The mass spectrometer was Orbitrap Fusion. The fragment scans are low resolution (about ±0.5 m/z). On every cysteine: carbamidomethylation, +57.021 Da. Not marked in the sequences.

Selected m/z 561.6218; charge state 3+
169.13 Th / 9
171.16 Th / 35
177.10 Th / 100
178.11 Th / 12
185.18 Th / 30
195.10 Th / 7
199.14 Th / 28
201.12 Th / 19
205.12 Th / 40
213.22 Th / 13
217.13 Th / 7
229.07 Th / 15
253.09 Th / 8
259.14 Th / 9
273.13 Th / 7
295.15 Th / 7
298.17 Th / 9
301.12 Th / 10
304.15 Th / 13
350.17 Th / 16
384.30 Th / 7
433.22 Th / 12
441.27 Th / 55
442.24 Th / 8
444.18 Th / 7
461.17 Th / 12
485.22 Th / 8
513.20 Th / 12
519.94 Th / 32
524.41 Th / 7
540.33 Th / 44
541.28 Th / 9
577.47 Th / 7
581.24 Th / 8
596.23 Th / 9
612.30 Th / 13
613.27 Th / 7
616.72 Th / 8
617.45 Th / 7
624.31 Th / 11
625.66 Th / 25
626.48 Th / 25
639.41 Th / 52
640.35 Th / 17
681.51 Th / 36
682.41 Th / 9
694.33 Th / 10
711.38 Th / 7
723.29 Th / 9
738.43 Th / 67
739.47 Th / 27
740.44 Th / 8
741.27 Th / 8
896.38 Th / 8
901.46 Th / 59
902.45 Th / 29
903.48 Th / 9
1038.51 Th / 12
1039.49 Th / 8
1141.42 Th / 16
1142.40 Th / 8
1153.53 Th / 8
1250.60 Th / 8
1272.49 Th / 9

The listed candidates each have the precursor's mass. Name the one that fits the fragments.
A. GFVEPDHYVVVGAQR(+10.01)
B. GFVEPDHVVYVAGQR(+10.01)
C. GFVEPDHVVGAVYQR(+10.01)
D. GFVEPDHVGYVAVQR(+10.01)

A, sequence GFVEPDHYVVVGAQR(+10.01).

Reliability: near certain, 99%
Interpreted peaks: 177.10 a2; 185.18 y1; 205.12 b2; 217.13 b4²⁺; 295.15 y2-H2O; 304.15 b3; 384.30 y3; 433.22 b4; 441.27 y4; 442.24 y4 M+1; 519.94 y9²⁺; 540.33 y5; 541.28 y5 M+1; 577.47 y10²⁺; 625.66 y11²⁺; 639.41 y6; 640.35 y6 M+1; 681.51 y12-H2O²⁺; 738.43 y7; 739.47 y7 M+1; 901.46 y8; 902.45 y8 M+1; 1038.51 y9; 1039.49 y9 M+1; 1153.53 y10; 1250.60 y11